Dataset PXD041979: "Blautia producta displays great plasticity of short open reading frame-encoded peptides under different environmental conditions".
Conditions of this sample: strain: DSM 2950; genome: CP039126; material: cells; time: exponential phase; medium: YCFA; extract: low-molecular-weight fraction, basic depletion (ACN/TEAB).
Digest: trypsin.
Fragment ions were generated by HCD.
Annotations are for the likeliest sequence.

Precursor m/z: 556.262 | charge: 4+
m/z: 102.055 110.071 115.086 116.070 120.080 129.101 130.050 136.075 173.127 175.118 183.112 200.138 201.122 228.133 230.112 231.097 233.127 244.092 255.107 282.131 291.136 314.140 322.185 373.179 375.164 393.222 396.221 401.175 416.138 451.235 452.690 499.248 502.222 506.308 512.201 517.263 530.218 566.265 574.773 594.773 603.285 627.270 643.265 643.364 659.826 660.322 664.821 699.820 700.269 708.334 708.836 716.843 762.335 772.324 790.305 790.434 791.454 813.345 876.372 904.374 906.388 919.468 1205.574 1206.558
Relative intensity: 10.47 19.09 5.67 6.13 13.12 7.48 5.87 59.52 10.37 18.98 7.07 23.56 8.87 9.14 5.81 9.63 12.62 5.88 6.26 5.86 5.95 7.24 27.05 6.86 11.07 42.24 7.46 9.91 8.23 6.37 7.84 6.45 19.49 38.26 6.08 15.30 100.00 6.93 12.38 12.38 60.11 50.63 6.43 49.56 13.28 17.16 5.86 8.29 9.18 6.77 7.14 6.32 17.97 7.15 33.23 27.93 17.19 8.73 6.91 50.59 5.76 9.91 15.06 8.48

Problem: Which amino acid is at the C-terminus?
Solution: Arginine, R.

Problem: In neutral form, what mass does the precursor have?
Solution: Mass (neutral) 2221.019 Da, computed as (m/z − 1.00728) × 4.

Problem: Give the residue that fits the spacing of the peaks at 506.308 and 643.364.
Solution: The spacing of 137.056 matches histidine (H), whose residue mass is 137.059.

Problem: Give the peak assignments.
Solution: 175.12 = y1+ +R, 322.19 = y2+ +F, 393.22 = y3+ +A, 506.31 = y4+ +L, 643.36 = y5+ +H, 790.43 = y6+ +F, 919.47 = y7+ +E, 517.26 = y8++ +N, 574.77 = y9++ +D, 1205.57 = y10+ +G, 603.29 = y10++, 659.83 = y11++ +L, 716.84 = y12++ +N, 401.18 = b3+ +DRE, 530.22 = b4+ +E, 627.27 = b5+ +P, 314.14 = b5++, 904.37 = b7+ +YN, 452.69 = b7++, 451.24 = y7-H2O++, 566.27 = y9-NH3++, 594.77 = y10-NH3++, 708.33 = y12-NH3++, 255.11 = b2-NH3+, 512.20 = b4-H2O+, 772.32 = b6-H2O+, 643.27 = b11-H2O++, 906.39 = b15-H2O++, 373.18 = a3+, 502.22 = a4+, 200.14 = int. NL-CO, 228.13 = int. NL, 244.09 = int. NE, 375.16 = int. PYN, 416.14 = int. GDNE, 102.06 = E immonium, 110.07 = H immonium, 120.08 = F immonium, 136.08 = Y immonium, 660.32 = y11++ 13C, 708.84 = y12-NH3++ 13C

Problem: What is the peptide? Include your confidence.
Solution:
  DREEPYNLGDNEFHLAFR [99%]

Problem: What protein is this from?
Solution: Aldoketomutase (GXM18_22430, A0ABX6JD25), residues 62 to 79.

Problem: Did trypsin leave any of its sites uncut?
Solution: Count: 1. Location: after R2.

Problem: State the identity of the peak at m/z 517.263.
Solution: m/z 517.263 is y8++: the last 8 residues (NEFHLAFR), charge 2+.